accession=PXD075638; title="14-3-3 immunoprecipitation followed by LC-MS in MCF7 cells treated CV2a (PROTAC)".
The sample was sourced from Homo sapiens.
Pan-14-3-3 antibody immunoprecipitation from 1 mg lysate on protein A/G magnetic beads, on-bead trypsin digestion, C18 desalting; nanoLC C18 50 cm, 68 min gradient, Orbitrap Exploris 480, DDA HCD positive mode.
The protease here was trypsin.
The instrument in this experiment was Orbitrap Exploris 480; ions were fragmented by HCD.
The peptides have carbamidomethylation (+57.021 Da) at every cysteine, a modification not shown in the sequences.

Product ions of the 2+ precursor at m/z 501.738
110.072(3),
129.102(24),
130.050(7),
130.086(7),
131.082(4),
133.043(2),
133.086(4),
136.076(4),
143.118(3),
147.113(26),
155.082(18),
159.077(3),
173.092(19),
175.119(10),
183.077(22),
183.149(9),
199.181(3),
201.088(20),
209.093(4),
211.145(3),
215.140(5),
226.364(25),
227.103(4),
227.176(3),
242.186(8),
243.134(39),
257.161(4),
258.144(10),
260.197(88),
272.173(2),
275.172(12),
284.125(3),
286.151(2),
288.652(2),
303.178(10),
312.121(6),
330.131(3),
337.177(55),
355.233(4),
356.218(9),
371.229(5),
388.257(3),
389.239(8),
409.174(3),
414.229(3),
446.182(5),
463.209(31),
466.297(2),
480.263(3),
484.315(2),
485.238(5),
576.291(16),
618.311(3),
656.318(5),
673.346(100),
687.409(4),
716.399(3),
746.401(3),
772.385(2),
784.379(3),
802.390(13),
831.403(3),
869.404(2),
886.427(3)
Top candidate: EAEPLCQR (very high)
Modifications: only the fixed ones
Cleavages seen: 6 of 7
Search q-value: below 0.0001
Stretches of unproven order: E1-A2
Assignments: y1 175.119; y2 303.178; y3 463.209; y4 576.291; y4 2+ 288.652; y5 673.346; y5 2+ 337.177; y6 802.390; b2 201.088; b3 330.131; y2-NH3 286.151; y3-NH3 446.182; y5-NH3 656.318; y6-H2O 784.379; b2-H2O 183.077; b3-H2O 312.121; b4-H2O 409.174; a2 173.092; int PL-CO 183.149; int EP-H2O 209.093; int PL 211.145; int EP 227.103; C(cam) immonium 133.043